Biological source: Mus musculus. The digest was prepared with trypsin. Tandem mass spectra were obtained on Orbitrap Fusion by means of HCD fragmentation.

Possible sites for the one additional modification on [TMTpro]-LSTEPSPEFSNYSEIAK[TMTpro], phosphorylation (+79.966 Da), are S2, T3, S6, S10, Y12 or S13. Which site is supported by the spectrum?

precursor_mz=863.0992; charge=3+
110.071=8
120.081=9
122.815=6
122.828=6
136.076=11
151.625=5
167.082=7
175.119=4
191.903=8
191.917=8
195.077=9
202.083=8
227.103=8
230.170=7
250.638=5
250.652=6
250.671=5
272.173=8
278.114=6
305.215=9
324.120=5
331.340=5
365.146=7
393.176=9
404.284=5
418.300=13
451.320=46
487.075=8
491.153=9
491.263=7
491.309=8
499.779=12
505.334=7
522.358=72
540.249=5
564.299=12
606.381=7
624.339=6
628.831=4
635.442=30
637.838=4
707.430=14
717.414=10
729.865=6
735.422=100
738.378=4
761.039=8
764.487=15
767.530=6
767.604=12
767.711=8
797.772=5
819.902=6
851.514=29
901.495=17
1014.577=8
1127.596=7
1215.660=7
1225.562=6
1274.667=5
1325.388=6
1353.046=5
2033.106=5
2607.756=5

[TMTpro]-LSTEPS[Phospho]PEFSNYSEIAK[TMTpro], with S6 as the site. When tested against b3 at 606.381 and b4 at 735.422, the placement at S6 holds and the placement at T3 does not. Ion(s) b3 at 606.381 and b4 at 735.422: match for S6, no match for S2. Judged by y8 at 1215.660 and b8 at 1225.562, the fit is to S6 and not to S10.

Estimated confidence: very high, 99%
Assignments: 120.081 [F immonium]; 136.076 [Y immonium]; 202.083 [internal-SN]; 227.103 [internal-EP]; 278.114 [internal-NY]; 305.215 [tag ion]; 365.146 [internal-SNY]; 418.300 [b1]; 451.320 [y1]; 491.153 [internal-EPS[Phospho]P]; 505.334 [b2]; 522.358 [y2]; 606.381 [b3]; 635.442 [y3]; 707.430 [a4]; 717.414 [b4-H2O]; 735.422 [b4]; 764.487 [y4]; 851.514 [y5]; 901.495 [b6-H3PO4]; 1014.577 [y6]; 1127.596 [b8-H3PO4]; 1215.660 [y8]; 1225.562 [b8]; 1274.667 [b9-H3PO4]